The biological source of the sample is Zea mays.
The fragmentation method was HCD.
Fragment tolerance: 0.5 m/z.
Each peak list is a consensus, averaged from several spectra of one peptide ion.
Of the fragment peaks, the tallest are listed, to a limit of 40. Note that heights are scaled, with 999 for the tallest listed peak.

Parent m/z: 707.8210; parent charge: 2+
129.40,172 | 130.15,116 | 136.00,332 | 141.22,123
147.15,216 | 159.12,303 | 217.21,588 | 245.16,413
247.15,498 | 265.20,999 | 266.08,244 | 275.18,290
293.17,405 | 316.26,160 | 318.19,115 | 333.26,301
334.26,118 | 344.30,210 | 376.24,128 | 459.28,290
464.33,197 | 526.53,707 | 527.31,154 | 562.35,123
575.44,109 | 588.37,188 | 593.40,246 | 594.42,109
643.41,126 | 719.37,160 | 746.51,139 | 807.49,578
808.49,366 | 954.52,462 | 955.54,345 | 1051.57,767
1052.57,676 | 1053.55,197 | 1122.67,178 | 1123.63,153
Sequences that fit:
1. EYAPFVDEMWK - 99%
Molecular formula: C67H91N13O19S
Calculated mass: 1413.6275 Da
Share of listed intensity explained: 61%
Assigned peaks: {"147.15": "y1", "333.26": "y2", "464.33": "y3", "593.40": "y4", "807.49": "y6", "954.52": "y7", "1051.57": "y8", "526.53": "y8(2+)", "1122.67": "y9", "643.41": "y10(2+)", "293.17": "b2", "130.15": "y1-17", "316.26": "y2-17", "275.18": "b2-18", "265.20": "a2", "136.00": "Imm-Y", "159.12": "Imm-W", "594.42": "y4 M+1", "808.49": "y6 M+1", "955.54": "y7 M+1", "1123.63": "y9 M+1"}